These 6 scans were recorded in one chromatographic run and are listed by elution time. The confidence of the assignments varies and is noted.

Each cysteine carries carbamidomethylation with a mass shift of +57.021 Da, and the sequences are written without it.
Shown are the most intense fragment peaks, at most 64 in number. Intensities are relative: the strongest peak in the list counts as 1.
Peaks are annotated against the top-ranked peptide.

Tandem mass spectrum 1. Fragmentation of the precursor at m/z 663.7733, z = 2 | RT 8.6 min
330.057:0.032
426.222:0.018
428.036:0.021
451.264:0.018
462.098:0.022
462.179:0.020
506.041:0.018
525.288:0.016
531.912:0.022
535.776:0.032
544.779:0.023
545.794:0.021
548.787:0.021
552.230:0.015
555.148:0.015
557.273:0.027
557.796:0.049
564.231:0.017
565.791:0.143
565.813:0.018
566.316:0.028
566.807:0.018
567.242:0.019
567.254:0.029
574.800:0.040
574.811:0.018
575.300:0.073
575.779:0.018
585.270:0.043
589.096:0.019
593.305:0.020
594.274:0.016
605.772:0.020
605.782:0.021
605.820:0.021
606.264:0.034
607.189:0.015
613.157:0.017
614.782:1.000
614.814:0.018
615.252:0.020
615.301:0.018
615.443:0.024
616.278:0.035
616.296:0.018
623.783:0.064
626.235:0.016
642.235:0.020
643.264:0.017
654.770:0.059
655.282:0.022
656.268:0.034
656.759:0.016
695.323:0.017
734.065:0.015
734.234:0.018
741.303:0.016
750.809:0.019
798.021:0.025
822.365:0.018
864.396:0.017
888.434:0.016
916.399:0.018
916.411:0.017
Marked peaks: 593.305 y5, 916.399 y7 +RS[Phospho], 567.242 b4, 734.234 b5 +S[Phospho], 575.300 y5-H2O, 614.782 precursor-H3PO4^2, 654.770 precursor-H2O^2
Top hit: S[Phospho]RSRS[Phospho]PAYSR - uncertain, 50% / SRS[Phospho]RS[Phospho]PAYSR - outside chance, 30%

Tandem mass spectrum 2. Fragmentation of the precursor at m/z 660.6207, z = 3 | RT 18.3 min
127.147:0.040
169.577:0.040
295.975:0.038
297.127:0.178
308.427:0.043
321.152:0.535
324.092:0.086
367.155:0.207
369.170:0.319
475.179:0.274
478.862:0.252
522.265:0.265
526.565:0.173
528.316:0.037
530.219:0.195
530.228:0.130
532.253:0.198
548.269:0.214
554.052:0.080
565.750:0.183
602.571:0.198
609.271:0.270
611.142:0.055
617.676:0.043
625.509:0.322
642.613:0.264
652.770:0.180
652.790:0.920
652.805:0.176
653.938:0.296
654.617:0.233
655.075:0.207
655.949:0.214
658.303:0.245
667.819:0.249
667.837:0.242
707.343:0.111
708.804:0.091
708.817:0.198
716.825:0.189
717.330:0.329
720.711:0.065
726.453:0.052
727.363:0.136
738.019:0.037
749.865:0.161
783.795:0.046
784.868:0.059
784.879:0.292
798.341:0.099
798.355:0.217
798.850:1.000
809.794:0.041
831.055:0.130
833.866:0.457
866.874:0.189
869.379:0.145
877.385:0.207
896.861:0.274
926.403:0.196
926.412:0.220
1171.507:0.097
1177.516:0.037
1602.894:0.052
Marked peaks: 522.265 y4, 565.750 y9^2, 609.271 y10^2 +S, 652.790 y11^2 +S, 716.825 y12^2 +Q, 798.341 y13^2 +Y, 833.866 y14^2 +A, 877.385 y15^2 +S, 667.819 y12-H3PO4^2, 784.879 y14-H3PO4^2, 367.155 b4-H2O, 530.228 b5-H2O, 1177.516 b11-NH3, 654.617 precursor-H2O^3, 717.330 y12^2 iso1
Top hit: EPSAYQSSTRSPS[Phospho]PYSR - uncertain, 60% / EPSAYQSSTRS[Phospho]PSPYSR - outside chance, 25%

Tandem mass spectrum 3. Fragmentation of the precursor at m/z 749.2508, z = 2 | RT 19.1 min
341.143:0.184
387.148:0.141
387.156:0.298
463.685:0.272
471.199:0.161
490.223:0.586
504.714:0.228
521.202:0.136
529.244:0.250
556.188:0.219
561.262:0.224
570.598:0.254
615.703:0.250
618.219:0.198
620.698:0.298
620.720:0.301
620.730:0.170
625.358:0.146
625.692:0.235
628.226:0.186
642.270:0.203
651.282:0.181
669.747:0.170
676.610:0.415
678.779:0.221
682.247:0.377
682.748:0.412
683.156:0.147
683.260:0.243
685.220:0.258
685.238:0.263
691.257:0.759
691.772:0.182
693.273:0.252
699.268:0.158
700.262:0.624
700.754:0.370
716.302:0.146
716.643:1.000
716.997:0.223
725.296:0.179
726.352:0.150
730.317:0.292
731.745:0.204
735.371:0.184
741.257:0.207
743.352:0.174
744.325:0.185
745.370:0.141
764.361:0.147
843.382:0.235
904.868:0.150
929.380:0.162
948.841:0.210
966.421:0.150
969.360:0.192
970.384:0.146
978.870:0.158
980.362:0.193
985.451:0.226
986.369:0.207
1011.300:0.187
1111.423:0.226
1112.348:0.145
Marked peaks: 490.223 y4, 620.698 y9^2, 685.220 y10^2 +E, 387.148 b4, 700.262 precursor-H3PO4^2
Top hit: GAEET[Phospho]SWS[Phospho]GEER - outside chance, 35% / GAEET[Phospho]S[Phospho]WSGEER - outside chance, 30% / GAEETS[Phospho]WS[Phospho]GEER - outside chance, 20%

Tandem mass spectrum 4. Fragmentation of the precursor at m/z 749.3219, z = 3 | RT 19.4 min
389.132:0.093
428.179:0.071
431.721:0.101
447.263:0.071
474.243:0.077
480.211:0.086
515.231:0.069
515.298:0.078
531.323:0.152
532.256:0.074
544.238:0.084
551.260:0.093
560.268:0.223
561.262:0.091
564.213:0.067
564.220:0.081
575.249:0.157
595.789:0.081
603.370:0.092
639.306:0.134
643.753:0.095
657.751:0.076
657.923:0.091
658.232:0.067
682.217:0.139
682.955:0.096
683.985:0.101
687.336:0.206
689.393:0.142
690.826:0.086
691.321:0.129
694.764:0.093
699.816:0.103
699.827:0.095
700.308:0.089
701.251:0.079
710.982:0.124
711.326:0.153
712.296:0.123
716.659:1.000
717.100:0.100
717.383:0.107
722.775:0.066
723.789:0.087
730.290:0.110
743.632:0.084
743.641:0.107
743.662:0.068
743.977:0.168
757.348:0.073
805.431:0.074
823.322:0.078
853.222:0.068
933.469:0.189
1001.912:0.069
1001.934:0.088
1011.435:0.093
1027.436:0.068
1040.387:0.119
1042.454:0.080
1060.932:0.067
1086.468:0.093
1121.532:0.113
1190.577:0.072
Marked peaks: 531.323 y4, 689.393 y6 +SA, 933.469 y8 +ED, 560.268 y10^2 +GE, 1190.577 y11 +A, 595.789 y11^2, 639.306 y12^2 +S, 1001.912 y18^2, 687.336 b6, 564.220 b10^2, 551.260 y10-H2O^2, 428.179 b4-NH3, 515.231 b10-H3PO4^2, 1086.468 b11-H3PO4, 730.290 b14-H3PO4^2, 1027.436 b19-H2O^2, 716.659 precursor-H3PO4^3, 743.641 precursor-NH3^3, 389.132 int. DSAD, 743.977 precursor-NH3^3 iso1
Top hit: KDSNELS[Phospho]DSAGEEDSADLKR - probable, 85%

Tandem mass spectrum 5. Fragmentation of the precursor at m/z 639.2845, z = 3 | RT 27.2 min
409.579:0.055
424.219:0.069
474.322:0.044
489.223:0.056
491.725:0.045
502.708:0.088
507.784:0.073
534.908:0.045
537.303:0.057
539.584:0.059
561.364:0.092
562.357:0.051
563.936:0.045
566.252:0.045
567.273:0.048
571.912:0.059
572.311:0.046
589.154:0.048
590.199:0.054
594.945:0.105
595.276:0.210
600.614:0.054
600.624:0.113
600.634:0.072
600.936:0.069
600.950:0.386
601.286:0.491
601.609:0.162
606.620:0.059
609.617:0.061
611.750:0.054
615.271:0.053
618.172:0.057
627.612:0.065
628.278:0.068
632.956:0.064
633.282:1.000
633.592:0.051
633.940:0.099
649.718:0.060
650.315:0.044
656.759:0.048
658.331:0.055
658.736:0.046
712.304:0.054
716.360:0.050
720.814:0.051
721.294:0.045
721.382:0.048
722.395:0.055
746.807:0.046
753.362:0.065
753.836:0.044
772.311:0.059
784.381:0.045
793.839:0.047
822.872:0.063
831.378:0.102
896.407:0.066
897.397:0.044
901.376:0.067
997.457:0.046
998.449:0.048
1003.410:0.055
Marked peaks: 474.322 y4, 561.364 y5 +S, 721.382 y6 +C, 1003.410 y8 +DS[Phospho], 753.362 y13-H3PO4^2, 793.839 y13-NH3^2, 424.219 b4-NH3, 537.303 b5-NH3, 896.407 b8-NH3, 606.620 precursor-H3PO4^3, 633.282 precursor-H2O^3
Top hit: QPSKLDEDDS[Phospho]CSLLTK - probable, 85%

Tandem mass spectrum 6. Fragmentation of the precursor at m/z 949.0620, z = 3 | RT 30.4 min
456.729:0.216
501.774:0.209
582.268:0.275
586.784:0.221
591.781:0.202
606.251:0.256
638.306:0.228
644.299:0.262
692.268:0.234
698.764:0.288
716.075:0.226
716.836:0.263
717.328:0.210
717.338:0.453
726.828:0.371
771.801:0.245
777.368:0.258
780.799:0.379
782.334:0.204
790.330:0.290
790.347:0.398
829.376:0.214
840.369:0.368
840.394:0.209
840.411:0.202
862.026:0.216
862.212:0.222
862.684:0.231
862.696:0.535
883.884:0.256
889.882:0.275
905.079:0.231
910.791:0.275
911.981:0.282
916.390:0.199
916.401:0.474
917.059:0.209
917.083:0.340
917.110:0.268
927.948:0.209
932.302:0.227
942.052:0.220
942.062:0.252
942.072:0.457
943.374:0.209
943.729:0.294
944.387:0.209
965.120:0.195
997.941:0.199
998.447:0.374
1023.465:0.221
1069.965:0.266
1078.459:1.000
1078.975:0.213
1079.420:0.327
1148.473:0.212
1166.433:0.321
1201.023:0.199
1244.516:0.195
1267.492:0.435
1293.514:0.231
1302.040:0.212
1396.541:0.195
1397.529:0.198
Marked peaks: 1079.420 y8, 1166.433 y9 +S, 1267.492 y10 +T, 1396.541 y11 +E, 698.764 y11^2, 840.369 b14^2, 883.884 b15^2 +S, 997.941 b17^2 +DL, 771.801 y12-NH3^2, 916.401 precursor-H3PO4^3, 943.374 precursor-NH3^3, 998.447 b17^2 iso1
Top hit: ITRTPQASTY[Phospho]SYETSDLCY[Phospho]TAEK - outside chance, 25% / ITRT[Phospho]PQASTYSYETSDLCY[Phospho]TAEK - outside chance, 15%

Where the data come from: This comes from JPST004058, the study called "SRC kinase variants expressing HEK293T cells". The biological material was derived from Homo sapiens. Sample conditions: strain: HEK293T; material: cell lysate; extract: TiO2 phosphopeptide enrichment; genotype: GFP only (control). Protein cleavage by trypsin.